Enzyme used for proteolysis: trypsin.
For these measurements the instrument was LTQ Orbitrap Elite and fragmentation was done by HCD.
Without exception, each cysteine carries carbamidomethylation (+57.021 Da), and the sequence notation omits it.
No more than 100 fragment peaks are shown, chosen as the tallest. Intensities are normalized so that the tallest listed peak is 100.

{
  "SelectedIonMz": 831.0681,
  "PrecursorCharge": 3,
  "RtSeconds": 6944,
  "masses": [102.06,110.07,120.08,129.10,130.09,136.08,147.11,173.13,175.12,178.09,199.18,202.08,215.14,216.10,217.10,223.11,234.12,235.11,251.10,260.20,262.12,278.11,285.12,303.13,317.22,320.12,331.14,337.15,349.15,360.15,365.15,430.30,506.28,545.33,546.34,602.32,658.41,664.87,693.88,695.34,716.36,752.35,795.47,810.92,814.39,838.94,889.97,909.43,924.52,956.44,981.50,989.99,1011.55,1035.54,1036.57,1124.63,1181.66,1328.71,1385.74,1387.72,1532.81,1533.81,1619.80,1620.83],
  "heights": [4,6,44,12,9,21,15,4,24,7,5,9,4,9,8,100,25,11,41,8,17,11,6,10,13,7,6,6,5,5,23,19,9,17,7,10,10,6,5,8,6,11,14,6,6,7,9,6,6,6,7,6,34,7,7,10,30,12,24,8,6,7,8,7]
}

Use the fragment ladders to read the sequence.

Converting the precursor at m/z 831.0681 (3+) to neutral mass gives 2490.182 Da.

The y series goes from the C-terminus, and its starting value is water plus a proton (19.018):
y1 147.11: +128.09 = K
y2 260.20: +113.09 = L/I
y3 317.22: +57.02 = G
y4 430.30: +113.08 = L/I
y5 545.33: +115.03 = D
y6 658.41: +113.08 = L/I
y7 795.47: +137.06 = H
y8 924.52: +129.05 = E
y9 1011.55: +87.03 = S
y10 1124.63: +113.08 = L/I
y11 1181.66: +57.03 = G
y12 1328.71: +147.05 = F
y13 1385.74: +57.03 = G
y14 1532.81: +147.07 = F
Final y -> MH+: 958.38 = a stretch of undetermined residues

b series (read from the N-terminus; start 1.007, a proton):
b2 251.10: +250.09 = possibly S + Y
b3 365.15: +114.05 = N

Joining the ladders at b 365.15 and y 1532.81: 594.24 = a stretch of undetermined residues

Reading, N- to C-terminus: {250.09}N{594.24}FGFGLSEHLDLGLK (unresolved stretches are given as masses). Mass does not tell L from I, so L stands for either.

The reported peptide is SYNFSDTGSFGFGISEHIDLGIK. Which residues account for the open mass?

The gap of 250.09 is SY, calculated 250.095.
The gap of 594.24 is FSDTGS, calculated 594.229.
Total: 2490.170 Da calculated, 2490.182 Da from the precursor.

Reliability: highly likely, 90%
Labelled peaks: 147.11 -> y(1) +K, 260.20 -> y(2) +I, 317.22 -> y(3) +G, 430.30 -> y(4) +L, 545.33 -> y(5) +D, 658.41 -> y(6) +I, 795.47 -> y(7) +H, 924.52 -> y(8) +E, 1011.55 -> y(9) +S, 506.28 -> y(9) 2+, 1124.63 -> y(10) +I, 1181.66 -> y(11) +G, 1328.71 -> y(12) +F, 664.87 -> y(12) 2+, 1385.74 -> y(13) +G, 1532.81 -> y(14) +F, 838.94 -> y(16) 2+ +GS, 251.10 -> b(2) +SY, 365.15 -> b(3) +N, 129.10 -> y(1)-H2O, 130.09 -> y(1)-NH3, 223.11 -> a(2), 337.15 -> a(3), 217.10 -> internal FS-H2O, 234.12 -> internal NF-CO, 235.11 -> internal FS, 262.12 -> internal NF, 278.11 -> internal YN, 331.14 -> internal NFS-H2O, 349.15 -> internal NFS, 102.06 -> immonium E, 110.07 -> immonium H, 120.08 -> immonium F, 136.08 -> immonium Y, 1533.81 -> y(14) isotope